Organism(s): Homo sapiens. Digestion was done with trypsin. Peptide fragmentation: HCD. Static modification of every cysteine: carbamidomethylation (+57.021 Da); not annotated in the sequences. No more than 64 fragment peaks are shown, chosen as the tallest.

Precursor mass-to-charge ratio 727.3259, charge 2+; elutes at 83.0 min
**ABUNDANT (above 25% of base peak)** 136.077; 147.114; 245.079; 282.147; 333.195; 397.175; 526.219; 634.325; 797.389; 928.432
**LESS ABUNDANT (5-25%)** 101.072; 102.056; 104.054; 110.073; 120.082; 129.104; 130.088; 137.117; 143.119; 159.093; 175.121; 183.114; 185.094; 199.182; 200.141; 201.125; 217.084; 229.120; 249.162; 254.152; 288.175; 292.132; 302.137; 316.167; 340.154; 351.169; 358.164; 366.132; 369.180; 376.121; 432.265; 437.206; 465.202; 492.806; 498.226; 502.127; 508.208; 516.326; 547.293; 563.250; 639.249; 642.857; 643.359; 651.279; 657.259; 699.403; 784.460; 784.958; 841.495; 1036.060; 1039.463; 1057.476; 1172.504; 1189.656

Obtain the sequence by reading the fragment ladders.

The uncharged mass of the precursor at m/z 727.3259 (2+) is 1452.637 Da.

y ladder (C-terminus first), start = water + proton (19.018):
y1 147.114: +128.096 = K
y2 333.195: +186.081 = W
y3 432.265: +99.070 = V
y4 547.293: +115.028 = D
y5 634.325: +87.032 = S
y6 797.389: +163.064 = Y
y7 928.432: +131.043 = M
y8 1057.476: +129.044 = E
y9 1172.504: +115.028 = D
Gap from the last y ion to MH+: 281.14 = a gap of unknown composition

b fragments, read from the N-terminus, starting with one proton (1.007):
b? 282.147: +281.140 = a gap of unknown composition
b? 397.175: +115.028 = D
b? 526.219: +129.044 = E
b? 657.259: +131.040 = M

Sequence with mass gaps: (281.140 Da)DEMYSDVWK.

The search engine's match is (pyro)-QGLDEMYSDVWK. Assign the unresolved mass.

(pyro)-QGL weighs 281.138, for the gap of 281.140.
Total: 1452.623 Da calculated, 1452.637 Da from the precursor.

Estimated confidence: 99%
Peak identities:
y6: 797.389
b5: 526.219
int(DE): 245.079
b4: 397.175
y2: 333.195
y5: 634.325
imm(Y): 136.077
y7: 928.432
y1: 147.114
b3: 282.147
b5-H2O: 508.208
imm(W): 159.093
y4: 547.293
y3: 432.265
a3: 254.152
y8: 1057.476
y1-NH3: 130.088
b6: 657.259
y1-H2O: 129.104
int(LDE): 358.164
int(LD): 229.120
int(YSD): 366.132
a5: 498.226
int(DEM): 376.121
imm(E): 102.056
imm(Q): 101.072
y9: 1172.504
y2-NH3: 316.167
int(YSDV): 465.202
imm(M): 104.054
int(DE-CO): 217.084
y8-H2O: 1039.463
a4: 369.180
int(LD-CO): 201.125
b6-H2O: 639.249
int(LDE-H2O): 340.154
int(SDV): 302.137